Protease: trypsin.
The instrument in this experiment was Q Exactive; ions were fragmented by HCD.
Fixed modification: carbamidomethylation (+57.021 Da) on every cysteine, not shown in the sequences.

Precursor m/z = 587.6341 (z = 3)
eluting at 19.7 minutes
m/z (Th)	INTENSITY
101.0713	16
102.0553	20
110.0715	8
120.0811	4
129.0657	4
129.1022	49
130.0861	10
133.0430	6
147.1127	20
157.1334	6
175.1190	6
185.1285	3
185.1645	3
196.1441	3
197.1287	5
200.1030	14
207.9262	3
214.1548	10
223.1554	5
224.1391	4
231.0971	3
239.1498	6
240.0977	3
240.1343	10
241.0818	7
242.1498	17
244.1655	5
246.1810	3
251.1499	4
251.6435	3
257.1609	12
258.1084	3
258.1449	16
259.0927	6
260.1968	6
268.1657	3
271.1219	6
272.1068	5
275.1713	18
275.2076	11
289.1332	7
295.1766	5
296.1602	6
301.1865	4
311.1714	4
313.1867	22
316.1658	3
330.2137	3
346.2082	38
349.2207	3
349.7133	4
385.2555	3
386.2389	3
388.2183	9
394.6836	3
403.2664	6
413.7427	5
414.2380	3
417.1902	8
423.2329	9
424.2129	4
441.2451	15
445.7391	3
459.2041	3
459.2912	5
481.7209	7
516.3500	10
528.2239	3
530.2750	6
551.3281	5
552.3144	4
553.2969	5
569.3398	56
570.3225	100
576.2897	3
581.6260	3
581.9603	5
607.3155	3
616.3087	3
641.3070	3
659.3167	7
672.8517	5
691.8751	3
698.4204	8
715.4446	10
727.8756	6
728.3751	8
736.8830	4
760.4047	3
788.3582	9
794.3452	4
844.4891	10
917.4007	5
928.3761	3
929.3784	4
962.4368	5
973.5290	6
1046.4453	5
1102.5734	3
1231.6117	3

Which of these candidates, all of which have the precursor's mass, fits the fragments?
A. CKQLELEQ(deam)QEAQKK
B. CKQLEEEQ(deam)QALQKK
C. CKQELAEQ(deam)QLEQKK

Selected: B, CKQLEEEQ(deam)QALQKK.

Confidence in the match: 99%
Peaks accounted for: y1 = 147.11; y2 = 275.21; y3 = 403.27; y4 = 516.35; y6 = 715.44; y7 = 844.49; y8 = 973.53; y9 = 1102.57; y10 = 1231.61; y10^2 = 616.31; y11^2 = 672.85; y12^2 = 736.88; b2 = 289.13; b3 = 417.19; b4 = 530.28; b5 = 659.32; b6 = 788.36; b6^2 = 394.68; b7 = 917.40; b7^2 = 459.20; b8 = 1046.45; y1-18 = 129.10; y1-17 = 130.09; y3-18 = 385.26; y3-17 = 386.24; y6-17 = 698.42; y6-17^2 = 349.71; y7-17^2 = 414.24; y12-18^2 = 727.88; y12-17^2 = 728.38; b2-18 = 271.12; b2-17 = 272.11; b5-18 = 641.31; a1 = 133.04; parent-18^3 = 581.63; parent-17^3 = 581.96; int(QAL) = 313.19; int(QALQ) = 441.25; Imm-Q = 101.07; Imm-E = 102.06